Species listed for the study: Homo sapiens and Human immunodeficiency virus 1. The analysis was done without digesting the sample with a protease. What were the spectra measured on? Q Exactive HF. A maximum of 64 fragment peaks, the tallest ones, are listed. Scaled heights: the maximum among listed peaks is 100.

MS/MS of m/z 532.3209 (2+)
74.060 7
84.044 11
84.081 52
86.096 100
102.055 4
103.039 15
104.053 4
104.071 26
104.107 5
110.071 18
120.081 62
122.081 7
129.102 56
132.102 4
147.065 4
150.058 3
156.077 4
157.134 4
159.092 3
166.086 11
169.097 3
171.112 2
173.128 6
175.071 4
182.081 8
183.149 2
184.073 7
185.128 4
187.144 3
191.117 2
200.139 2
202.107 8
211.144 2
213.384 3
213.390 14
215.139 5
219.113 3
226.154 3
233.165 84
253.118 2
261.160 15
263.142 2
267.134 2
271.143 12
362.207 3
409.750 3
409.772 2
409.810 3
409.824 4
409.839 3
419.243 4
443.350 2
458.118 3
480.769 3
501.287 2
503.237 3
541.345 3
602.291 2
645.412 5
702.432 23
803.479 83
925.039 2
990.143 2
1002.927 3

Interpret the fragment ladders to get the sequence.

Taking the precursor at m/z 532.3209 with its charge of 2+, we get a neutral mass of 1062.627 Da.

The y-ion series, read from the C-terminus, with a start of 19.018 (water plus a proton):
y1 150.058: +131.040 = M
y2 263.142: +113.084 = L/I
y3 419.243: +156.101 = R
y5 645.412: +226.169 = maybe L/I + L/I
y6 702.432: +57.020 = G
y7 803.479: +101.047 = T
From the last y ion to the intact peptide (MH+): 260.16 = perhaps F + L/I (order unknown)

The b series goes from the N-terminus, and its starting value is a proton (1.007):
b2 261.160: +260.153 = perhaps F + L/I (order unknown)
b3 362.207: +101.047 = T

That gives [260.153]TG[226.169]RLM; these steps do not settle the rest. Each L may be isoleucine.

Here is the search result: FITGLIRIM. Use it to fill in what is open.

- FI: calculated 260.152, observed 260.153
- LI: calculated 226.168, observed 226.169
Its calculated mass is 1062.626 Da, and the precursor gives 1062.627.

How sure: near certain, 98%
Peak assignments:
150.058: y(1)
263.142: y(2)
419.243: y(3)
645.412: y(5)
702.432: y(6)
803.479: y(7)
261.160: b(2)
362.207: b(3)
233.165: a(2)
171.112: internal GL
187.144: internal IT-CO
215.139: internal IT
74.060: imm T
86.096: imm L/I
104.053: imm M
120.081: imm F